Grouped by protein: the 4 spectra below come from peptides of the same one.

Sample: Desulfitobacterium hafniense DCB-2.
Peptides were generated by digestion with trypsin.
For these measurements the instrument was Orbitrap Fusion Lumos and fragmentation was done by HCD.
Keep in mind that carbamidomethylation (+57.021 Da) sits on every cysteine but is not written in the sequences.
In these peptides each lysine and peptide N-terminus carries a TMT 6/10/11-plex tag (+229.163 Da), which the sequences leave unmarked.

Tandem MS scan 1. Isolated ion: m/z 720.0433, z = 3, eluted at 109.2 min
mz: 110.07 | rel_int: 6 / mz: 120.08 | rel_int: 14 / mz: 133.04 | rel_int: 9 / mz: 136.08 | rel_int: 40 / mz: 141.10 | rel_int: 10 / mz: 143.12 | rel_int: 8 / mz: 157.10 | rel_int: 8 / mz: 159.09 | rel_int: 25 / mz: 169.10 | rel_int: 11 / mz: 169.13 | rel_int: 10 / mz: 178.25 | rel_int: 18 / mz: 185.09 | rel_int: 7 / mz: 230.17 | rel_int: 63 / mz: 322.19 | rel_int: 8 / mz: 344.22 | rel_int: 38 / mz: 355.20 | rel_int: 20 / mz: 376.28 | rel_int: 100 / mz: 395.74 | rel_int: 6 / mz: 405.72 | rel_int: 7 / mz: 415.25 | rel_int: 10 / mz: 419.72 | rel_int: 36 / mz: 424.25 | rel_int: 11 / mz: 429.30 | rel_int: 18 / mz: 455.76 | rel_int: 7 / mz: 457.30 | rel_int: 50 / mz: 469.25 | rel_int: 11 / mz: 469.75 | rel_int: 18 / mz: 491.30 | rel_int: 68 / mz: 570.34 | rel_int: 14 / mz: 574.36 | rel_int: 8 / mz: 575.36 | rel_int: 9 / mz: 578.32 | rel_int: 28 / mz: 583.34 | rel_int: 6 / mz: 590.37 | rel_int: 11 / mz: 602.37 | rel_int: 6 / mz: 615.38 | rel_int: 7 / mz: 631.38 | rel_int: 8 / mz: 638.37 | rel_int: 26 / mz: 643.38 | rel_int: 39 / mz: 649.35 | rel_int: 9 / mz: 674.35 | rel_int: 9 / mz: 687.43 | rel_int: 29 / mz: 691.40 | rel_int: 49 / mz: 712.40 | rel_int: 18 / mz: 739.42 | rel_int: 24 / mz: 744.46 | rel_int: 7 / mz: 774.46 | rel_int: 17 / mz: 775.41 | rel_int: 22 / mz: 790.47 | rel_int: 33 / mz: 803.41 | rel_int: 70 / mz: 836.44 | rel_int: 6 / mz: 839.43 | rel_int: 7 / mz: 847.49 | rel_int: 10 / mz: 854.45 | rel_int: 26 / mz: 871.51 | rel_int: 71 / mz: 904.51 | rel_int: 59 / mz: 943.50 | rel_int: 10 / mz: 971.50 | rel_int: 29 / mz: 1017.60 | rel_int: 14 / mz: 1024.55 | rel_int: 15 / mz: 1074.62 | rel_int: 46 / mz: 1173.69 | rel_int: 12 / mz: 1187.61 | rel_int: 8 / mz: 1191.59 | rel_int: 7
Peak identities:
y1 +K	376.28
y2 +D	491.30
y3 +F	638.37
y4 +T	739.42
y5 +D	854.45
y7 +GL	1024.55
y8 +Y	1187.61
b1 +N	344.22
b2 +I	457.30
b3 +W	643.38
b4 +C	803.41
b6 +PA	971.50
b8 +YG	1191.59
y5-H2O	836.44
a2	429.30
a3	615.38
a4	775.41
a6	943.50
internal-PA-CO	141.10
internal-PA	169.10
Imm-F	120.08
Imm-C(cam)	133.04
Imm-Y	136.08
Imm-W	159.09
whole tag	230.17
Top candidate: NIWCPAYGLDTFDK
Confidence: very high

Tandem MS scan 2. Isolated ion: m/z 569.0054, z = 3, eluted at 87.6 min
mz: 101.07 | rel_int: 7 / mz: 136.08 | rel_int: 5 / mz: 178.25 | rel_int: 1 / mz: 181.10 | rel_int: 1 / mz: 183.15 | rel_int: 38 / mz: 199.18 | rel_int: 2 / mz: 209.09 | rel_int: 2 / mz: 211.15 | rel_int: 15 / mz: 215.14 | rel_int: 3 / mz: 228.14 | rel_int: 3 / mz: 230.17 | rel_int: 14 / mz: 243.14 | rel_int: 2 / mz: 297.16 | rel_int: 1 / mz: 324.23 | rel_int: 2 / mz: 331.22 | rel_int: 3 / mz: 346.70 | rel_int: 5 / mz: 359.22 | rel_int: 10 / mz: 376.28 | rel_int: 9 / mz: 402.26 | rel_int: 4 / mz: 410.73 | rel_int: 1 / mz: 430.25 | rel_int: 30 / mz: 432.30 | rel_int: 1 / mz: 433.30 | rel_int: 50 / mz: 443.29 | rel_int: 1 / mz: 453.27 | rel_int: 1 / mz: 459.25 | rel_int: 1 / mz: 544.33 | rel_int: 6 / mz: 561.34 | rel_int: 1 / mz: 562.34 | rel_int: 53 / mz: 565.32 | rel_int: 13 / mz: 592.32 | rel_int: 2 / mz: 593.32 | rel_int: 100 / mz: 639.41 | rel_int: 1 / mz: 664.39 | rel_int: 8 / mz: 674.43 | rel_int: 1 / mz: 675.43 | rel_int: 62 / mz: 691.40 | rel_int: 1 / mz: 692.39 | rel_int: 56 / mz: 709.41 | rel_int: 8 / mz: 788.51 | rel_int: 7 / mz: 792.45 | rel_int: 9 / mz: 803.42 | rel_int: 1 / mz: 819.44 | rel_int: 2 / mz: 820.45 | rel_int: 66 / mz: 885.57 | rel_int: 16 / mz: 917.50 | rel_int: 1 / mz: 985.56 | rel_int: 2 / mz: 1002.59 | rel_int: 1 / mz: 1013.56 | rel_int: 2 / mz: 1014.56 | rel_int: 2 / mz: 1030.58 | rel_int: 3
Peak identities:
y1 +K	376.28
y2 +G	433.30
y3 +E	562.34
y4 +I	675.43
y5 +I	788.51
y6 +P	885.57
y6^2	443.29
b1 +E	359.22
b2 +A	430.25
b3 +Y	593.32
b4 +V	692.39
b5 +Q	820.45
b6 +P	917.50
b7 +I	1030.58
y3-H2O	544.33
b5-NH3	803.42
b7-NH3	1013.56
a1	331.22
a2	402.26
a3	565.32
a4	664.39
a5	792.45
a7	1002.59
internal-PI-CO	183.15
internal-PI	211.15
internal-IE-CO	215.14
internal-VQ	228.14
internal-IE	243.14
internal-PII	324.23
internal-PIIE	453.27
Imm-Q	101.07
Imm-Y	136.08
whole tag	230.17
b7-NH3 M+1	1014.56
Top candidate: EAYVQPIIEGK
Confidence: very high

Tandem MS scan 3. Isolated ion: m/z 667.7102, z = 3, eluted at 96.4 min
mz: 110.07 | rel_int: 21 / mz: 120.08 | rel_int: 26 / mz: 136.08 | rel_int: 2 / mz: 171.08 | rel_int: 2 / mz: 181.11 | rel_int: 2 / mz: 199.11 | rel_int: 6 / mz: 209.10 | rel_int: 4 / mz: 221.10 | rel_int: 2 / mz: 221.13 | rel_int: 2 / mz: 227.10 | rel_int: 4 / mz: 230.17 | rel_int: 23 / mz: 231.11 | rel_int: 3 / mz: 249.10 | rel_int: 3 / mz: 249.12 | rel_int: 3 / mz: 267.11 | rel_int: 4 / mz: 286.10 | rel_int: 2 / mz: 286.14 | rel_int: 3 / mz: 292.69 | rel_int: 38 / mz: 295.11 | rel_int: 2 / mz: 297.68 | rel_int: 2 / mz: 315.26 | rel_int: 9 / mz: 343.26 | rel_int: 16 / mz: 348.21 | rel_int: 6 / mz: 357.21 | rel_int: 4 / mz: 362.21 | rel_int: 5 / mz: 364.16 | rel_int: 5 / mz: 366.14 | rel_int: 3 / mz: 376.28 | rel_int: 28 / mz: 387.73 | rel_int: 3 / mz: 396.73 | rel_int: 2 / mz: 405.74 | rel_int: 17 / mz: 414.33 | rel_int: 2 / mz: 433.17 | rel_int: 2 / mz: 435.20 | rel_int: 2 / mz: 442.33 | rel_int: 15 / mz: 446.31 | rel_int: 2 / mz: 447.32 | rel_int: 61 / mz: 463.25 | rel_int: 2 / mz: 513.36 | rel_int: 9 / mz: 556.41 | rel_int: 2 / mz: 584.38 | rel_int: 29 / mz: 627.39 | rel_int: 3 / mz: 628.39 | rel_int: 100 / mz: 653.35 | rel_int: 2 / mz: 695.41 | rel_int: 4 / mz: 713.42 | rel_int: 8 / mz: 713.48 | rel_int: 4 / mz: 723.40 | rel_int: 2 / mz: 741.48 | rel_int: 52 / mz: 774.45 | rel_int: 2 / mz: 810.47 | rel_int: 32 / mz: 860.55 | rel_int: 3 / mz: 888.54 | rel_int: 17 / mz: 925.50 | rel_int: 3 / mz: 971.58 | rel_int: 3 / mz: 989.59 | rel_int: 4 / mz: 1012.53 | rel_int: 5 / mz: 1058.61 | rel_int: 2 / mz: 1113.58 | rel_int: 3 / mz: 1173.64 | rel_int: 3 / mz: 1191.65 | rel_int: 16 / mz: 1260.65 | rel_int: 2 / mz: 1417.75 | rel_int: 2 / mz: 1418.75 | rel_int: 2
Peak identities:
y1 +K	376.28
y2 +A	447.32
y3 +H	584.38
y3^2	292.69
y4 +E	713.42
y4^2	357.21
y5 +P	810.47
y5^2	405.74
y6 +D	925.50
y6^2	463.25
y7 +S	1012.53
y8 +T	1113.58
y9 +F	1260.65
b1 +I	343.26
b2 +V	442.33
b3 +A	513.36
b4 +D	628.39
b5 +I	741.48
b6 +F	888.54
b7 +T	989.59
b9 +SD	1191.65
b11 +PE	1417.75
y4-H2O	695.41
y4-H2O^2	348.21
y5-H2O^2	396.73
b7-H2O	971.58
b8-H2O	1058.61
b9-H2O	1173.64
a1	315.26
a2	414.33
a5	713.48
a6	860.55
internal-HA-CO	181.11
internal-PE-CO	199.11
internal-HA	209.10
internal-FT-CO	221.13
internal-PE	227.10
internal-FT-H2O	231.11
internal-EH-H2O	249.10
internal-FT	249.12
internal-EH	267.11
internal-VAD	286.14
internal-PEH	364.16
internal-PEHA	435.20
Imm-H	110.07
Imm-F	120.08
whole tag	230.17
b11 M+1	1418.75
Top candidate: IVADIFTSDPEHAK
Confidence: very high

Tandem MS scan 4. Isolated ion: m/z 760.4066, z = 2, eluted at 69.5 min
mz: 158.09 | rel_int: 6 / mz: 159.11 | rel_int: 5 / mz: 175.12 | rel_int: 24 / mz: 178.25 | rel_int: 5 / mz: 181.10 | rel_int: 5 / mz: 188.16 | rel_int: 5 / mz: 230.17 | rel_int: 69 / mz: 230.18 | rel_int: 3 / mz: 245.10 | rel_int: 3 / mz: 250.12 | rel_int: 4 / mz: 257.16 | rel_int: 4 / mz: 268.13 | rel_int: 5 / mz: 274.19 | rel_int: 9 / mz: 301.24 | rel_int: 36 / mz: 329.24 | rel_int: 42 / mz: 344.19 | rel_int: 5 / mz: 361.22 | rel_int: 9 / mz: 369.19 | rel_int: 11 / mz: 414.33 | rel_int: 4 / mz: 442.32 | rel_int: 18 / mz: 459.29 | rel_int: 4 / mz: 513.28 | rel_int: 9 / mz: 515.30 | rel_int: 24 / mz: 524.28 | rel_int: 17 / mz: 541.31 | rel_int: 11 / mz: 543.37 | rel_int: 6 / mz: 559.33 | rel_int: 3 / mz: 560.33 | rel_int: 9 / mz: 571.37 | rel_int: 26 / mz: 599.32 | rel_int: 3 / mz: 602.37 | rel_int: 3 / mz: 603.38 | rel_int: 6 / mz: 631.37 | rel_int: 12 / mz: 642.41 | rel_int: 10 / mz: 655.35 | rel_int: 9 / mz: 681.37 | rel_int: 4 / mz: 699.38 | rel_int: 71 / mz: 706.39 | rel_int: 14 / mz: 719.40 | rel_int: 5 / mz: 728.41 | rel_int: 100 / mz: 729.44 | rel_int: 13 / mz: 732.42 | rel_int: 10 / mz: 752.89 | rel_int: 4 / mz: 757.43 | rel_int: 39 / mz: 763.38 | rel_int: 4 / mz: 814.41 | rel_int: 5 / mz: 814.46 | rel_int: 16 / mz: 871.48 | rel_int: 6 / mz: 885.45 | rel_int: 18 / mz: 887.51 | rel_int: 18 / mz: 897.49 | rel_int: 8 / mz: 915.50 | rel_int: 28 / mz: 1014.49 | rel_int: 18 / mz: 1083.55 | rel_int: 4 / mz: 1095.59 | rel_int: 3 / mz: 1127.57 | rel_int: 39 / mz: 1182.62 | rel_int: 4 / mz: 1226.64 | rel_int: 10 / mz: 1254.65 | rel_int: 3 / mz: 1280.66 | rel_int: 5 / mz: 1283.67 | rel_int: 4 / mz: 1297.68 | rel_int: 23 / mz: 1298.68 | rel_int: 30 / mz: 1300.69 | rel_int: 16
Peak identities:
y1 +R	175.12
y2 +V	274.19
y3 +S	361.22
y7	763.38
b1 +V	329.24
b2 +L	442.32
b3 +E	571.37
b4 +A	642.41
b5 +D	757.43
b6 +G	814.46
b7 +T	915.50
y1-NH3	158.09
y2-NH3	257.16
y3-NH3	344.19
y5-CH4SO	541.31
y7-CH4SO	699.38
y8-CH4SO	814.41
y9-CH4SO	885.45
y10-CH4SO	1014.49
y11-CH4SO	1127.57
b7-H2O	897.49
b9-CH4SO	1095.59
b10-CH4SO	1182.62
a1	301.24
a2	414.33
a3	543.37
a5	729.44
a7	887.51
precursor-CH4SO^2	728.41
whole tag	230.17
Top candidate: VLEADGTPM[Oxidation]SVR
Confidence: very high

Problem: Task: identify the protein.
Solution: DUF1156 domain-containing protein (Dhaf_0638, B8FV57).

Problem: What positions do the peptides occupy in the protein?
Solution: EAYVQPIIEGK (258-268), NIWCPAYGLDTFDK (362-375), VLEADGTPMSVR (715-726), IVADIFTSDPEHAK (839-852).

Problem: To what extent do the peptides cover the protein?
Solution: 51 out of 906 residues (6%).